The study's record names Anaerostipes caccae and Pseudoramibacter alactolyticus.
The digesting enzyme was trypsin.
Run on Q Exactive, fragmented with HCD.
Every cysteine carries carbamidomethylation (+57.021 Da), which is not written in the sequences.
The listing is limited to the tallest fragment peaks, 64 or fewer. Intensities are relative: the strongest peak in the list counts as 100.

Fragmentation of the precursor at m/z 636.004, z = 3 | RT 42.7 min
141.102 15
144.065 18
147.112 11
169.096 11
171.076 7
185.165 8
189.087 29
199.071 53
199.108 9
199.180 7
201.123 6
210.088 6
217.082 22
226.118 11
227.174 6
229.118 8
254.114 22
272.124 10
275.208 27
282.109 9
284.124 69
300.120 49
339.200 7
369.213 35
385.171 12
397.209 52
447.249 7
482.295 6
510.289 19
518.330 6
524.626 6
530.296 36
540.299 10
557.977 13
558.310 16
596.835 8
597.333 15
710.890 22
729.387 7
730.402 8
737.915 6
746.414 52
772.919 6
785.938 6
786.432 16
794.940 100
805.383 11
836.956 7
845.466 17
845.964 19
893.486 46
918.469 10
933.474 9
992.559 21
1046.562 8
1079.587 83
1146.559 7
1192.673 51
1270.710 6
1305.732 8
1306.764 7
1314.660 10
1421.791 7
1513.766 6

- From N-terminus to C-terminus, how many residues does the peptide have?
  17 residues.

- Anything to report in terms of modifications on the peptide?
  Modifications to report: none.

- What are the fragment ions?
  147.112,y(1) +K
275.208,y(2) +K
518.330,y(4) +KD
746.414,y(6) +NN
893.486,y(7) +F
447.249,y(7)^2
992.559,y(8) +V
1079.587,y(9) +S
540.299,y(9)^2
1192.673,y(10) +I
596.835,y(10)^2
1305.732,y(11) +I
710.890,y(12)^2 +D
794.940,y(14)^2 +PA
530.296,y(14)^3
845.466,y(15)^2 +T
217.082,b(2) +DT
729.387,y(6)-NH3
785.938,y(14)-H2O^2
786.432,y(14)-NH3^2
836.956,y(15)-NH3^2
199.071,b(2)-H2O
300.120,b(3)-H2O
189.087,a(2)
141.102,internal-PA-CO
169.096,internal-PA
199.108,internal-TP
199.180,internal-II-CO
201.123,internal-IS
227.174,internal-II
229.118,internal-DI
284.124,internal-PAD
385.171,internal-TPAD
397.209,internal-PADI
510.289,internal-PADII
845.964,y(15)^2 M+1

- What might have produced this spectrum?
  DTTPADIISVFNNKDKK [confident, 99%]